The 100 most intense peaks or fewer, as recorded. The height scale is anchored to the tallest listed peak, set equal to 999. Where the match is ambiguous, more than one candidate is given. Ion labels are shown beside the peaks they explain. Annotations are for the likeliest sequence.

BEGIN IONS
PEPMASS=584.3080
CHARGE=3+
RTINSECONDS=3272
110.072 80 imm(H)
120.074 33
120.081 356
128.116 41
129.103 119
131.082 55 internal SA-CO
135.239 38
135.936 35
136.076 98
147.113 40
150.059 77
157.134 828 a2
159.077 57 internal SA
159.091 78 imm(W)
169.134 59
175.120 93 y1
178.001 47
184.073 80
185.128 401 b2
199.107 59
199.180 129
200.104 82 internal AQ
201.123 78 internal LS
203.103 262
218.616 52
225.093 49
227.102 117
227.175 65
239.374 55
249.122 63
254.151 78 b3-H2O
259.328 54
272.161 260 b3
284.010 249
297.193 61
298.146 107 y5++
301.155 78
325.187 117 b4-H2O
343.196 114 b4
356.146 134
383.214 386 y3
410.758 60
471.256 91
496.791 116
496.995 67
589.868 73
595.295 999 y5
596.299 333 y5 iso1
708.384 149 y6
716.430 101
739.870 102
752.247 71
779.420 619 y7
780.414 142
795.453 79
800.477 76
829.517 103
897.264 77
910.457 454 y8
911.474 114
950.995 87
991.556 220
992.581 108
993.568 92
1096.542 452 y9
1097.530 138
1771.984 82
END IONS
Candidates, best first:
#1 ALSAIAQWMAIPDHAR, confident
Modified residues: none
Molecular formula: C78H123N23O21S
Intensity explained: 57%
From protein: Enoyl-CoA delta isomerase 1, mitochondrial (ECI1, P42126)
Residues: 236-251
Neutral mass: 1749.902 Da
Order not fixed by the main ion series: A1-L2, I5-Q7, P12-D13, H14-A15

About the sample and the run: Source species: Homo sapiens. Peptide fragmentation: HCD.